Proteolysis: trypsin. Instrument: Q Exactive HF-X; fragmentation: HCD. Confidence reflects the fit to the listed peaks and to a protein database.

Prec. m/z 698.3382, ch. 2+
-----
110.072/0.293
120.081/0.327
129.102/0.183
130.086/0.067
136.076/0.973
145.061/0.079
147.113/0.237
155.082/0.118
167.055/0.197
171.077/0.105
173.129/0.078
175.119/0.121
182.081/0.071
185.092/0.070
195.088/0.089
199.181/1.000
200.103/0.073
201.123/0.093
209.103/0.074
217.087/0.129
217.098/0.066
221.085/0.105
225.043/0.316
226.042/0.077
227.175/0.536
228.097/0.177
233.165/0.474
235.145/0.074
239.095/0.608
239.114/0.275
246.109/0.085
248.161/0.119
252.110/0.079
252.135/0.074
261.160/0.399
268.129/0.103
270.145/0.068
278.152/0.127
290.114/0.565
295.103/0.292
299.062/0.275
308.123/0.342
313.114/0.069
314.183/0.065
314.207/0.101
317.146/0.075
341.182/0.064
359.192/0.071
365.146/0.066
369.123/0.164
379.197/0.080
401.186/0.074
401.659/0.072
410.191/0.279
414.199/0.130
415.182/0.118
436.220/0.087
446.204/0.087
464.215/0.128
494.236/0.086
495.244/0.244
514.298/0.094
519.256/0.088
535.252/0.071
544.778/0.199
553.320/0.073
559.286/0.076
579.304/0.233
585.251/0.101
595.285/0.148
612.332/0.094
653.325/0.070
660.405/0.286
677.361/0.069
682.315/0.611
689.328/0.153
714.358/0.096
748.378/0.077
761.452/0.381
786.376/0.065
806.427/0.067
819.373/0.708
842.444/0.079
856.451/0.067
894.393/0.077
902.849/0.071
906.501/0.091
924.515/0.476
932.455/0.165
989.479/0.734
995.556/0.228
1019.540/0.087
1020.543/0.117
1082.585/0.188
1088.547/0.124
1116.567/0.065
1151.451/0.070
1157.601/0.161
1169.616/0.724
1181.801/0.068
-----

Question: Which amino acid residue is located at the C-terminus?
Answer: Aspartate, symbol D.

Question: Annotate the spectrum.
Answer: 494.236 is y4 | 595.285 is y5 +T | 682.315 is y6 +S | 819.373 is y7 +H | 410.191 is y7++ | 932.455 is y8 +I | 989.479 is y9 +G | 495.244 is y9++ | 1088.547 is y10 +V | 544.778 is y10++ | 145.061 is b2 +GS | 308.123 is b3 +Y | 464.215 is b5 +VG | 714.358 is b7 +IH | 401.186 is y7-H2O++ | 290.114 is b3-H2O | 446.204 is b5-H2O | 559.286 is b6-H2O | 436.220 is a5 | 689.328 is prec-H2O++ | 228.097 is int(STG-H2O) | 246.109 is int(STG) | 110.072 is imm H | 120.081 is imm F | 136.076 is imm Y

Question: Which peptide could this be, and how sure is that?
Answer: GSYVGIHSTGFRD
Assignment confidence: 0.99
Could also be: -

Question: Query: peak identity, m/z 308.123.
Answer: m/z 308.123 corresponds to b3, i.e. the first 3 residues (GSY), charge 1+.